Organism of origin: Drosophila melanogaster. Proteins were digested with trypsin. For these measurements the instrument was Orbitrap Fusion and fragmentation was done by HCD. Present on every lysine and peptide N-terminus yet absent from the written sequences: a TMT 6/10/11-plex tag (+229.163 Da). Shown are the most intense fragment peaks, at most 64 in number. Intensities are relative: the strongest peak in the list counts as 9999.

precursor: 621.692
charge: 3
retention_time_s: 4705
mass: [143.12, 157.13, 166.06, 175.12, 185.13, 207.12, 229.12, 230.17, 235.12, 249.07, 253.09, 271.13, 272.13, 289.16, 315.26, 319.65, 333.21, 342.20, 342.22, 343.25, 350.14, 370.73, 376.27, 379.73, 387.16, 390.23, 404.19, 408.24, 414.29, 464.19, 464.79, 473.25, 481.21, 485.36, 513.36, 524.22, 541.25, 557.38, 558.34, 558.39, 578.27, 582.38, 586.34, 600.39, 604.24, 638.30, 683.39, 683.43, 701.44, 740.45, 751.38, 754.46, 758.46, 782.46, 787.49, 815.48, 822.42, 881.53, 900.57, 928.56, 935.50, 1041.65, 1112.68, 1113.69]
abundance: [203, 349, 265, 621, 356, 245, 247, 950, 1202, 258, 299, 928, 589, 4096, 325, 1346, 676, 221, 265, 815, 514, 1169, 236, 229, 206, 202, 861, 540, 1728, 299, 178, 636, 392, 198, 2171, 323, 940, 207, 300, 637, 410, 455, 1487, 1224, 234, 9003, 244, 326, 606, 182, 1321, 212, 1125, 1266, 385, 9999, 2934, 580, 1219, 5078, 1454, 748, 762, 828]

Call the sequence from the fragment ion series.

Precursor record: m/z 621.692 | charge 3+ | neutral mass 1862.054 Da.

The y-ion series, read from the C-terminus, with a start of 19.018 (water plus a proton):
y1 175.12: +156.10 = R
y2 289.16: +114.04 = N
y3 404.19: +115.03 = D
y4 541.25: +137.06 = H
y5 638.30: +97.05 = P
y6 751.38: +113.08 = L/I
y7 822.42: +71.04 = A
y8 935.50: +113.08 = L/I
Beyond the last y ion, up to the whole peptide (MH+): 927.56 = residues not identified by this step

Reading the b ions from the N-terminus, with a proton (1.007) as the start:
b1 343.25: +342.24 = L/I with the terminal +229.16
b2 414.29: +71.04 = A
b3 513.36: +99.07 = V
b4 600.39: +87.03 = S
b5 701.44: +101.05 = T
b6 758.46: +57.02 = G
b7 815.48: +57.02 = G
b8 928.56: +113.08 = L/I
b9 1041.65: +113.09 = L/I
b10 1112.68: +71.03 = A

LAVSTGGIIAIPHDNR, calculated mass 1862.058 Da, is the peptide that was matched. The ladders do not distinguish L from I.

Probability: 0.99
Peak identities:
- 157.13: int(IA-28)
- 175.12: y1
- 185.13: int(IA)
- 207.12: int(PH-28)
- 230.17: tag ion
- 235.12: int(PH)
- 253.09: int(HD)
- 271.13: y4^2+
- 272.13: y2-17
- 289.16: y2
- 315.26: a1
- 319.65: y5^2+
- 343.25: b1
- 350.14: int(PHD)
- 387.16: y3-17
- 404.19: y3
- 414.29: b2
- 464.19: int(PHDN)
- 485.36: a3
- 513.36: b3
- 524.22: y4-17
- 541.25: y4
- 582.38: b4-18
- 600.39: b4
- 638.30: y5
- 683.43: b5-18
- 701.44: b5
- 740.45: b6-18
- 751.38: y6
- 758.46: b6
- 787.49: a7
- 815.48: b7
- 822.42: y7
- 900.57: a8
- 928.56: b8
- 935.50: y8
- 1041.65: b9
- 1112.68: b10
- 1113.69: b10 isotope